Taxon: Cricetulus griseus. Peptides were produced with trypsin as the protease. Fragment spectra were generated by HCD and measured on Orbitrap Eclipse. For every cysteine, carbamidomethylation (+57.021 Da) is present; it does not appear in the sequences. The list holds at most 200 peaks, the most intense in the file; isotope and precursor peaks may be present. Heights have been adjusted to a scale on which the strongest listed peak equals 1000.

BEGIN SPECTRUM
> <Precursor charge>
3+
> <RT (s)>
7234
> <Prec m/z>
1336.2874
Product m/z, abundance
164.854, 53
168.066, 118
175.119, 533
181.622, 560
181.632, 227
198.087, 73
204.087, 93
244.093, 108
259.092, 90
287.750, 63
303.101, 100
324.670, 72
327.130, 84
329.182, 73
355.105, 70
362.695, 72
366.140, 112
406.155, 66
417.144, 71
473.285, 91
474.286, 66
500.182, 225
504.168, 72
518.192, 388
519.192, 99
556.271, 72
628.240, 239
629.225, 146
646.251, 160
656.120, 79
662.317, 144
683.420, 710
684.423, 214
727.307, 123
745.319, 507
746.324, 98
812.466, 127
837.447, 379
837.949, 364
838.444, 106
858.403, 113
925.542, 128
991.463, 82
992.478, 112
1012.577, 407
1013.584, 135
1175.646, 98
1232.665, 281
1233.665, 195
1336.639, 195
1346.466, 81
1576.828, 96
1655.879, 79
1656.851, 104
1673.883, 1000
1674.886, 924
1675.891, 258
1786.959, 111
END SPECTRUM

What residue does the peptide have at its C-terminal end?
R (arginine).

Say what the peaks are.
175.119 -> y1, 244.093 -> internal EN, 259.092 -> internal EE, 303.101 -> b2, 329.182 -> internal TQV, 417.144 -> b3, 473.285 -> y4, 500.182 -> b4-H2O, 518.192 -> b4, 519.192 -> b4 iso1, 628.240 -> b5-H2O, 629.225 -> b5-NH3, 646.251 -> b5, 683.420 -> y6, 684.423 -> y6 iso1, 727.307 -> b6-H2O, 745.319 -> b6, 746.324 -> b6 iso1, 812.466 -> y7, 837.447 -> y16++, 837.949 -> y16++ iso1, 838.444 -> y16++ iso2, 858.403 -> b7, 925.542 -> y8, 1012.577 -> y9, 1013.584 -> y9 iso1, 1175.646 -> y10, 1232.665 -> y11, 1233.665 -> y11 iso1, 1576.828 -> y15, 1655.879 -> y16-H2O, 1656.851 -> y16-NH3, 1673.883 -> y16, 1674.886 -> y16 iso1, 1675.891 -> y16 iso2, 1786.959 -> y17

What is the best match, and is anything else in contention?
(+42.01)-MENTQVIDWDAEEEEETEIPSGSLGYSLEPIGQLR - confident, 99%